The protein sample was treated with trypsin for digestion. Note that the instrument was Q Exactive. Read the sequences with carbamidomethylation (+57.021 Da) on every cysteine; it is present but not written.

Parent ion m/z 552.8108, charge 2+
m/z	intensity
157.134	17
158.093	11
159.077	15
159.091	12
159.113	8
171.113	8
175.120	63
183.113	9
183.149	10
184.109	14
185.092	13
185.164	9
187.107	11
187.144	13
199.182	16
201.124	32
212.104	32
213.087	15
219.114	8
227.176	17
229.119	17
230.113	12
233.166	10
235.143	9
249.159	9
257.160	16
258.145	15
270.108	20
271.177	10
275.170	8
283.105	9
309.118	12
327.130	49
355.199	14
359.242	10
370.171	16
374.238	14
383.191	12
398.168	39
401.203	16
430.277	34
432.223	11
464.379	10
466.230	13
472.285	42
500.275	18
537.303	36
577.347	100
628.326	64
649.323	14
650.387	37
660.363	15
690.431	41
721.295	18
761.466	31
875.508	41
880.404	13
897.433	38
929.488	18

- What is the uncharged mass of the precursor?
  Mass (neutral) 1103.607 Da, computed as (m/z − 1.00728) × 2.

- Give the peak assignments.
  175.120 (y1 +R); 359.242 (y3 +AI); 430.277 (y4 +A); 577.347 (y5 +F); 690.431 (y6 +I); 761.466 (y7 +A); 875.508 (y8 +N); 230.113 (b2 +QT); 158.093 (y1-NH3); 271.177 (y2-NH3); 212.104 (b2-H2O); 213.087 (b2-NH3); 327.130 (b3-NH3); 398.168 (b4-NH3)

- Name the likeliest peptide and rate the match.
  QTNAIFAAIR (prob. 99%)

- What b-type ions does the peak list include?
  b2.

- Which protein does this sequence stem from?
  Photosystem II Psb31 protein domain-containing protein (THAPSDRAFT_24769, B8CC14, Thalassiosira pseudonana), residues 116 to 125; number of other genes with the same peptide: 1.

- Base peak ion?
  What appears at m/z 577.347 is y5, namely the last 5 residues (FAAIR), charge 1+.